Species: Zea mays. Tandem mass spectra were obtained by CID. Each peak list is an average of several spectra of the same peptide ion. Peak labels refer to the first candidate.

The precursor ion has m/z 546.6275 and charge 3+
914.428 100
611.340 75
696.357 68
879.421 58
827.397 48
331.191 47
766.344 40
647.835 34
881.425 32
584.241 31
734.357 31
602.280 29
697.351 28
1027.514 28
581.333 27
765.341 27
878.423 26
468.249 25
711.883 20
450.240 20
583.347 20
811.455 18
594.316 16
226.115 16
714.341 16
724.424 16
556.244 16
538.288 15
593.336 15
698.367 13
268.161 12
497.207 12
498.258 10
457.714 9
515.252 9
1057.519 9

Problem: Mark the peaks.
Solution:
331.191	y3
468.249	y4
581.333	y5
696.357	y6
827.397	y7
914.428	y8
457.714	y8^2
1027.514	y9
647.835	y12^2
711.883	y13^2
498.258	b5
611.340	b6
724.424	b7
811.455	b8
1057.519	b10
450.240	y4-H2O
226.115	y4-NH3^2
593.336	b6-H2O
594.316	b6-NH3
583.347	a6
268.161	internal PGI
497.207	internal MDIH
697.351	y6+i

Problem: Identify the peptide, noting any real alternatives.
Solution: TNKPGILSMDIHPSK
Confidence: 99%

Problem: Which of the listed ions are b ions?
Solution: b5, b6, b7, b8 and b10.